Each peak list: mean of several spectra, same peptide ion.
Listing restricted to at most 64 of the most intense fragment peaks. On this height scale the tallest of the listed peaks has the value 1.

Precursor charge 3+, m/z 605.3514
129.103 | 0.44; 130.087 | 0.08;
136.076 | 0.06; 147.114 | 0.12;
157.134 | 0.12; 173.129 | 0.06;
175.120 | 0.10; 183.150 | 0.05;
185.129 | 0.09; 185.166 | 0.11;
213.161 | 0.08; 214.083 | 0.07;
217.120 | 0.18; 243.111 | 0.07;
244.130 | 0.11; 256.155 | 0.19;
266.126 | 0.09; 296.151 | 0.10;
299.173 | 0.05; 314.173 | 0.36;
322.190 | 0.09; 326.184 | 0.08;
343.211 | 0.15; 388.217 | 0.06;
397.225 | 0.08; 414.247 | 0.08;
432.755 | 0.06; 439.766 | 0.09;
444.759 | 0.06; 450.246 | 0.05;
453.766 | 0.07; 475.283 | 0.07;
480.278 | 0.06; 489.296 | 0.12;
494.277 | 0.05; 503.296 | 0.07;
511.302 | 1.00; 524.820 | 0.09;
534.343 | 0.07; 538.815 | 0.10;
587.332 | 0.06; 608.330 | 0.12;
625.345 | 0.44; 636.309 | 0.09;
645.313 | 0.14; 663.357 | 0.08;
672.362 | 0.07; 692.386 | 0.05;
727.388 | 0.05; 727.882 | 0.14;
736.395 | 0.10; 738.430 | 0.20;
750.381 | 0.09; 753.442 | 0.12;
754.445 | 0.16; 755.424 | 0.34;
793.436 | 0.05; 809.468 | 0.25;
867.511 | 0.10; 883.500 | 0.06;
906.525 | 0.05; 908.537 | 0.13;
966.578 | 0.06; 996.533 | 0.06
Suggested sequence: IAHQNKTIVALNPAPAR
ID confidence: almost certain
Calculated monoisotopic mass: 1813.0323 Da | Share of listed intensity explained: 50% | Backbone bonds with an ion: 13 of 16 | Source protein: Ribokinase (rbsK, P0A9J6)
Fragment annotation: 157.13 [a2], 175.12 [y1], 185.13 [b2], 185.17 [IV-CO internal], 213.16 [IV internal], 243.11 [QN internal], 256.16 [y5²⁺], 266.13 [HQ internal], 299.17 [ALN internal], 322.19 [b3], 326.18 [y3-NH3], 343.21 [y3], 388.22 [b7-H2O²⁺], 397.23 [b7²⁺], 414.25 [y4], 444.76 [b8-H2O²⁺], 450.25 [b4], 453.77 [b8²⁺], 494.28 [y5-NH3], 503.30 [b9²⁺], 511.30 [y5], 538.82 [b10²⁺], 625.35 [y6], 692.39 [b6], 738.43 [y7], 793.44 [b7], 809.47 [y8], 906.53 [b8], 908.54 [y9]

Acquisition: Sample species: Escherichia coli. Spectra were acquired by HCD fragmentation.